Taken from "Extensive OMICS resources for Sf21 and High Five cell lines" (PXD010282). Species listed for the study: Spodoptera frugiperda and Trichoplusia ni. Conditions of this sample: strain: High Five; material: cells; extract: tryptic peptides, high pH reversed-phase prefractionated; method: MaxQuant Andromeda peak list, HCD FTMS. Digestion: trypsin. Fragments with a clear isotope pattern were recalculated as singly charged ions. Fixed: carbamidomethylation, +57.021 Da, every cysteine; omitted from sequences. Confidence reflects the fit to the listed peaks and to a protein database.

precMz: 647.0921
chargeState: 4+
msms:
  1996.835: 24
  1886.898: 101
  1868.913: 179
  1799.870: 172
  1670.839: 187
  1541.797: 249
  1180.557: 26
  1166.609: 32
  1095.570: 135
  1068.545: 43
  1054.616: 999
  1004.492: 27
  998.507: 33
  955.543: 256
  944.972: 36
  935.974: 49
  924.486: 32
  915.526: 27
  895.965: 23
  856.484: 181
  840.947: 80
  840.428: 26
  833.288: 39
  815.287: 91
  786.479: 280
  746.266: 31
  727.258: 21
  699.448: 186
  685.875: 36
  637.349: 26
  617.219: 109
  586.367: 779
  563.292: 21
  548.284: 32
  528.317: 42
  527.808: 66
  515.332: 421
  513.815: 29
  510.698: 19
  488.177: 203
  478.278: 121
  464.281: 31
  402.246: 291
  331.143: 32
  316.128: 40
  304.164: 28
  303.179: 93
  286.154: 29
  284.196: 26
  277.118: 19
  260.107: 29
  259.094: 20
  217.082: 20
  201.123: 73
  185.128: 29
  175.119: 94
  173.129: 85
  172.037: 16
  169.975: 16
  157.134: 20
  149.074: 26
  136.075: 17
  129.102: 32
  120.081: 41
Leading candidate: IGLIHGHQVVPW[Dioxidation]GDEESLALVQR
Confidence in the match: 0.80
Neutral mass: 2584.339 Da
Fragment assignments: 175.119 is y1 | 303.179 is y2 | 402.246 is y3 | 515.332 is y4 | 586.367 is y5 | 699.448 is y6 | 786.479 is y7 | 915.526 is y8 | 284.196 is b3 | 856.484 is b8 | 955.543 is b9 | 478.278 is b9^2 | 1054.616 is b10 | 527.808 is b10^2 | 1541.797 is b14 | 1670.839 is b15 | 1799.870 is b16 | 1886.898 is b17 | 286.154 is y2-NH3 | 1868.913 is b17-H2O | 157.134 is int(LA-CO) | 173.129 is int(SL-CO) | 185.128 is int(LA) | 201.123 is int(SL) | 217.082 is int(ES) | 259.094 is int(EE) | 316.128 is int(PW[Dioxidation]) | 488.177 is int(PW[Dioxidation]GD) | 617.219 is int(PW[Dioxidation]GDE) | 746.266 is int(PW[Dioxidation]GDEE)